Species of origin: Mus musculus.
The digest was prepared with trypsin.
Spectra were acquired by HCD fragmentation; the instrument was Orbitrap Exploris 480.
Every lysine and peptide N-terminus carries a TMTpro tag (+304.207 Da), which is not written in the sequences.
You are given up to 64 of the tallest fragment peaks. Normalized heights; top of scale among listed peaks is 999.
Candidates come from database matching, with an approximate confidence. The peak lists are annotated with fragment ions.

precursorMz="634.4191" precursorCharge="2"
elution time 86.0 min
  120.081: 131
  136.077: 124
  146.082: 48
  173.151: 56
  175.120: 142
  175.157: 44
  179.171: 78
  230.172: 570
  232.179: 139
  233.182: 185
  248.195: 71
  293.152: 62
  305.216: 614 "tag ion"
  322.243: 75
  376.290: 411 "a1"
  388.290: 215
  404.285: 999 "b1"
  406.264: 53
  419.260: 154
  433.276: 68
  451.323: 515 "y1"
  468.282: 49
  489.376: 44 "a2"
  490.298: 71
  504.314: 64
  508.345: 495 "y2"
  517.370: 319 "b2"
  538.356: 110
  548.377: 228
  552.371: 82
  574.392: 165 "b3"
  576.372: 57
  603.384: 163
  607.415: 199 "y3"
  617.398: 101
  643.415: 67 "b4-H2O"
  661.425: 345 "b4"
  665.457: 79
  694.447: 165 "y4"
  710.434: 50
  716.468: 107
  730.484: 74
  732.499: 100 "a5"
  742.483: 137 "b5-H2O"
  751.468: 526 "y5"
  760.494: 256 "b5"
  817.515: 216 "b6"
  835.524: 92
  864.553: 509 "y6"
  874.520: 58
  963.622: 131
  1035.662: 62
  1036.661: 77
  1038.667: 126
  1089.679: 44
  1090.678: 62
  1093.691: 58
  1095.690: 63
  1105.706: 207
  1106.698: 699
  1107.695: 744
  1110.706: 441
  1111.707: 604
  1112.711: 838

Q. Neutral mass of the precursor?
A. That works out to 1266.824 Da: (m/z − 1.00728) × 2.

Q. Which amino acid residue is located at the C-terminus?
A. Residue: lysine (K).

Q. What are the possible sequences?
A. {"VIGSVGK": 0.99}

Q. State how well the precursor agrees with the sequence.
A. The error is +6.3 ppm relative to the theoretical m/z of 634.4151.

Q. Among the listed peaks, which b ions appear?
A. b1, b2, b3, b4, b5 and b6.